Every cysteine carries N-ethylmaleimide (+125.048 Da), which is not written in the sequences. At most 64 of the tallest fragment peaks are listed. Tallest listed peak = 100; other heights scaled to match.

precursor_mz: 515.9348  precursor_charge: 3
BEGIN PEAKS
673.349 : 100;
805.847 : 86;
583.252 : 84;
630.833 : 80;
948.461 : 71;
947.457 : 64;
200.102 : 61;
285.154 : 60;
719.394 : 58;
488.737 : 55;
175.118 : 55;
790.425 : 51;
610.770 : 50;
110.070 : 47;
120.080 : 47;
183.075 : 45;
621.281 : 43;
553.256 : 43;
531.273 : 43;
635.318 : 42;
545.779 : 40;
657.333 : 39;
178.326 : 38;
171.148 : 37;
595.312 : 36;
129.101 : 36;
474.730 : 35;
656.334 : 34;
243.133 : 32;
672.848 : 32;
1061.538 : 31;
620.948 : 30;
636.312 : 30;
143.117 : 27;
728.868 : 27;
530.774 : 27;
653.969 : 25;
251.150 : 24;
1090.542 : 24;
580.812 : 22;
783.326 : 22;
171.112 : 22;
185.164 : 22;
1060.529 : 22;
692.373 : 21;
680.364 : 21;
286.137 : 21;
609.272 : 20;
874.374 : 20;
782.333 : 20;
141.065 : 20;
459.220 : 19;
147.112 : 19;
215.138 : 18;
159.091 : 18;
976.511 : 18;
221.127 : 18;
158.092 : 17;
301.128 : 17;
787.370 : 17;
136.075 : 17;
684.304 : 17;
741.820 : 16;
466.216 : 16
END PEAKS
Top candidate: ADVAVNWAGGLHHAK
Estimated confidence: near certain
Other contenders: none close
Formula: C69H104N22O19 | Calculated monoisotopic mass: 1544.7848 Da | Mass error: -1.4 ppm | Share of listed intensity explained: 26% | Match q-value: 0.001 | Precursor neutral mass: 1544.783 Da | Order taken from the database: A1-D2, G9-A14
What each peak is:
147.112 → y1
719.394 → y7
790.425 → y8
976.511 → y9
1090.542 → y10
545.779 → y10 2+
595.312 → y11 2+
630.833 → y12 2+
680.364 → y13 2+
286.137 → b3
129.101 → y1-H2O
728.868 → y14-H2O 2+
553.256 → b6-NH3
285.154 → int. AVN
110.070 → immonium H
159.091 → immonium W

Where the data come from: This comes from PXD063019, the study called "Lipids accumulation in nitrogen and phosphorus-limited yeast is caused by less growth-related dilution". Species in the dataset: Yarrowia lipolytica and Rhodotorula toruloides. Conditions of this sample: strain: IFO0880; material: cells; method: label-free data-dependent acquisition, Orbitrap Fusion Lumos. Peptides were produced with trypsin as the protease. How were the ions fragmented? By HCD.